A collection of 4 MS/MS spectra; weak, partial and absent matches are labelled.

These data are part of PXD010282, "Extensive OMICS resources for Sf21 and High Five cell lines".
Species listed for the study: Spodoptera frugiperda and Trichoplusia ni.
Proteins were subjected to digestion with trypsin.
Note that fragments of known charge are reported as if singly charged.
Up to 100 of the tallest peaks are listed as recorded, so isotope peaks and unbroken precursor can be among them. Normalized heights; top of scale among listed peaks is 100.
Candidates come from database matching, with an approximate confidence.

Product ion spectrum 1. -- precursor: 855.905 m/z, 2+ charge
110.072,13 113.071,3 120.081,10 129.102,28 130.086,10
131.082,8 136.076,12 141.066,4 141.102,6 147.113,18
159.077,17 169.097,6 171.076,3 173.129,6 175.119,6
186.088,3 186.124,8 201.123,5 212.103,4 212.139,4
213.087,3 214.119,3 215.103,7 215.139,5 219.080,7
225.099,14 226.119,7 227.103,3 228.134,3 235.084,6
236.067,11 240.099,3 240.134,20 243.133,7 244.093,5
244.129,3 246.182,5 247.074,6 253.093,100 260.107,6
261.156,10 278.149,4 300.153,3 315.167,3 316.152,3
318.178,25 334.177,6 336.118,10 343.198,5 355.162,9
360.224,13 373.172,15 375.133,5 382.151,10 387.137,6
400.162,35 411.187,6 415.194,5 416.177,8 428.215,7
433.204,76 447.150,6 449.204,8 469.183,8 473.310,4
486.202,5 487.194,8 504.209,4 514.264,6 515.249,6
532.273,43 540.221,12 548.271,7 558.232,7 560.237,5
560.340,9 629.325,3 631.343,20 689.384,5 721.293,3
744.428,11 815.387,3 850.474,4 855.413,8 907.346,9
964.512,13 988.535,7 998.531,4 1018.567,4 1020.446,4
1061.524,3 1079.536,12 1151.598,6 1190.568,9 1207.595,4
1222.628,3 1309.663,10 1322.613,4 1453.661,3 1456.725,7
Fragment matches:
* 147.113 = y1+
* 261.156 = y2+
* 318.178 = y3+
* 433.204 = y4+
* 532.273 = y5+
* 631.343 = y6+
* 744.428 = y7+
* 964.512 = y9+
* 1079.536 = y10+
* 1207.595 = y11+
* 1453.661 = y13+
* 159.077 = b2+
* 373.172 = b4+
* 504.209 = b5+
* 129.102 = y1-H2O+
* 130.086 = y1-NH3+
* 244.129 = y2-NH3+
* 415.194 = y4-H2O+
* 416.177 = y4-NH3+
* 515.249 = y5-NH3+
* 1061.524 = y10-H2O+
* 1190.568 = y11-NH3+
* 141.066 = b2-H2O+
* 240.134 = b3-H2O+
* 355.162 = b4-H2O+
* 486.202 = b5-H2O+
* 131.082 = a2+
* 316.152 = TVD internal
* 334.177 = GYL internal
* 336.118 = DGY internal
* 375.133 = DMQ internal
* 449.204 = DGYL internal
* 136.076 = imm(Y)
Candidates:
#1 GTVDMQDGYLVVN(+0.98)GNK - 0.99
Elemental formula: C72H115N19O27S
Theoretical neutral mass: 1709.7931 Da
Source protein: Glyceraldehyde-3-phosphate dehydrogenase (LOC118271716, A0A0K2CTV2)
Protein positions: 55-70
Species: Spodoptera frugiperda
Residues whose order the peaks leave open: G1-T2, G8-Y9

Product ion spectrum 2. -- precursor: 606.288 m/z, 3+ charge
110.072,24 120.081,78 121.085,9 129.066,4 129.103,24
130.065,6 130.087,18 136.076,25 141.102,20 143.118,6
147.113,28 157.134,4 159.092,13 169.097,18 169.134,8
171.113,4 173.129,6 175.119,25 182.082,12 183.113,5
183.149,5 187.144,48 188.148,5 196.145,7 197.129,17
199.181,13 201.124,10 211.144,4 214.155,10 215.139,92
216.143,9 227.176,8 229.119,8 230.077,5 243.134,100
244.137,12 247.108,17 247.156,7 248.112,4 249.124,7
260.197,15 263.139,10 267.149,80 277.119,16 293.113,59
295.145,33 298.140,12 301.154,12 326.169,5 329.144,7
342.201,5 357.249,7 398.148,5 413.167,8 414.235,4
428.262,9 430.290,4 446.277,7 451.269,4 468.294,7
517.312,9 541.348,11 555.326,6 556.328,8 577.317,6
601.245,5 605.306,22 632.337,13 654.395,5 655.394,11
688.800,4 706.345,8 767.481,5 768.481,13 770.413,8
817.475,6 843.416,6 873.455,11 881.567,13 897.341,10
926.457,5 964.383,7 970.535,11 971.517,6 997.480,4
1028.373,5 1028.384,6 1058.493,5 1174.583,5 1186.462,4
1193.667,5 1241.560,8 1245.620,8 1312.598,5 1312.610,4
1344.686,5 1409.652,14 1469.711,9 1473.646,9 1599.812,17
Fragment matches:
* 147.113 = y1+
* 260.197 = y2+
* 446.277 = y3+
* 577.317 = y4+
* 843.416 = y6+
* 688.800 = y11++
* 1473.646 = y12+
* 243.134 = b2+
* 342.201 = b3+
* 129.103 = y1-H2O+
* 130.087 = y1-NH3+
* 428.262 = y3-H2O+
* 926.457 = y7-CH4SO+
* 1241.560 = y10-CH4SO+
* 1312.598 = y11-CH4SO+
* 1409.652 = y12-CH4SO+
* 215.139 = a2+
* 298.140 = PAE internal
* 326.169 = EVP internal
* 398.148 = HEM internal
* 413.167 = PAED internal
* 110.072 = imm(H)
* 159.092 = imm(W)
* 216.143 = a2+ 13C
* 244.137 = b2+ 13C
Candidates:
#1 LEVPAEDAM(+15.99)HEMWLK at M+2 - 0.99
Elemental formula: C80H123N19O25S2
Theoretical neutral mass: 1813.8379 Da
Source protein: Unc-112-related protein isoform X2 (LOC118275325, A0A9R0DQN7)
Protein positions: 396-410
Species: Spodoptera frugiperda
Residues whose order the peaks leave open: L1-E2, A5-M9, H10-E11

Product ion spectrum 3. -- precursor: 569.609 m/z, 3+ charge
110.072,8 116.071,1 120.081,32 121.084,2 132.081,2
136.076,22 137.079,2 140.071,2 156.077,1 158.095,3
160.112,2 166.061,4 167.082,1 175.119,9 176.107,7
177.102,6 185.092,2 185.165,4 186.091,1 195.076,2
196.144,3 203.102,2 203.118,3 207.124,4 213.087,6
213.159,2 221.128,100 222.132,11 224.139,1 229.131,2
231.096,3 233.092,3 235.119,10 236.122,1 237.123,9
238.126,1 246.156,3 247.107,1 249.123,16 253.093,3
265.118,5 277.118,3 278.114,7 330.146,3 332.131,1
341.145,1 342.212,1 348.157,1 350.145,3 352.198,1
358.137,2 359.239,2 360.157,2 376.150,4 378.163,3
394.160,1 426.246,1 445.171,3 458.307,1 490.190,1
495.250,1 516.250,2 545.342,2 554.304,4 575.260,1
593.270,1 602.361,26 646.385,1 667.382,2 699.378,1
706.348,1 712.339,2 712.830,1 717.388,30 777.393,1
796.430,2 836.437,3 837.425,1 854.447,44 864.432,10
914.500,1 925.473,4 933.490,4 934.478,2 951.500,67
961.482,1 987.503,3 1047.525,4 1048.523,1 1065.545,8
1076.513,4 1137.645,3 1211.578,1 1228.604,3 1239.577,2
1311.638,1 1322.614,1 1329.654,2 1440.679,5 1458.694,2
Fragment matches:
* 175.119 = y1+
* 246.156 = y2+
* 359.239 = y3+
* 458.307 = y4+
* 545.342 = y5+
* 602.361 = y6+
* 717.388 = y7+
* 854.447 = y8+
* 951.500 = y9+
* 1065.545 = y10+
* 1228.604 = y11+
* 1329.654 = y12+
* 1458.694 = y13+
* 249.123 = b2+
* 378.163 = b3+
* 229.131 = y2-NH3+
* 342.212 = y3-NH3+
* 699.378 = y7-H2O+
* 836.437 = y8-H2O+
* 837.425 = y8-NH3+
* 933.490 = y9-H2O+
* 934.478 = y9-NH3+
* 1047.525 = y10-H2O+
* 1211.578 = y11-NH3+
* 1311.638 = y12-H2O+
* 1440.679 = y13-H2O+
* 360.157 = b3-H2O+
* 221.128 = a2+
* 185.165 = VI-CO internal
* 203.102 = ET-CO internal
* 207.124 = PH-CO internal
* 213.087 = ET-H2O internal
* 213.159 = VI internal
* 231.096 = ET internal
* 235.119 = PH internal
* 237.123 = TY-CO internal
* 247.107 = TY-H2O internal
* 253.093 = HD internal
* 265.118 = TY internal
* 277.118 = FE internal
* 278.114 = YN internal
* 350.145 = PHD internal
* 376.150 = ETY-H2O internal
* 394.160 = ETY internal
* 593.270 = PHDGSV internal
* 110.072 = imm(H)
* 120.081 = imm(F)
* 136.076 = imm(Y)
* 121.084 = imm(F) 13C
* 137.079 = imm(Y) 13C
* 222.132 = a2+ 13C
* 236.122 = PH internal 13C
* 238.126 = TY-CO internal 13C
* 1048.523 = y10-H2O+ 13C
Candidates:
#1 TFETYNPHDGSVIAR - 0.75

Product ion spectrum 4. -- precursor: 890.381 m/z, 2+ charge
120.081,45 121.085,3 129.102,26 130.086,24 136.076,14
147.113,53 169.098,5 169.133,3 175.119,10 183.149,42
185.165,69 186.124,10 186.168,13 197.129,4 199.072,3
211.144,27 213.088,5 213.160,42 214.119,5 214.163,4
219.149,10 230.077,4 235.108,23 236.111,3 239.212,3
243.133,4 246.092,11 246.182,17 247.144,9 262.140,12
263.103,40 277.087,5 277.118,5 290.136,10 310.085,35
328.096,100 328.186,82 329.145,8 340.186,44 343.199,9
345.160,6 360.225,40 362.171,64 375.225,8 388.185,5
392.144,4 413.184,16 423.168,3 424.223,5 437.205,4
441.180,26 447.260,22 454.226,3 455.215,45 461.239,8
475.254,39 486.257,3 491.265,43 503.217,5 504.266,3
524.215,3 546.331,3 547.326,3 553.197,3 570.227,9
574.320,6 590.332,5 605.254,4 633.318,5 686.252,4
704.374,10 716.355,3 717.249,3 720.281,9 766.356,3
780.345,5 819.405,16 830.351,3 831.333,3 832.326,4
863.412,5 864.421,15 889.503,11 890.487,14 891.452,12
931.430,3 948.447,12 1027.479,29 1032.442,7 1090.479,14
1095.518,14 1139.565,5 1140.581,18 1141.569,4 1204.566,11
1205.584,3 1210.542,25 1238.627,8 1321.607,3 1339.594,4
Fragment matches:
* 147.113 = y1+
* 246.182 = y2+
* 360.225 = y3+
* 491.265 = y4+
* 590.332 = y5+
* 704.374 = y6+
* 819.405 = y7+
* 948.447 = y8+
* 1095.518 = y9+
* 1210.542 = y10+
* 1339.594 = y11+
* 328.096 = b3+
* 441.180 = b4+
* 570.227 = b5+
* 832.326 = b7+
* 129.102 = y1-H2O+
* 130.086 = y1-NH3+
* 343.199 = y3-NH3+
* 931.430 = y8-NH3+
* 766.356 = y13-H2O++
* 310.085 = b3-H2O+
* 423.168 = b4-H2O+
* 413.184 = a4+
* 329.145 = DNV internal
* 340.186 = PLE internal
* 345.160 = NVM internal
* 392.144 = EDF internal
* 455.215 = PLED internal
* 120.081 = imm(F)
* 121.085 = imm(F) 13C
Candidates:
#1 C(+39.99)SPLEDFEDNVMNVK - 0.70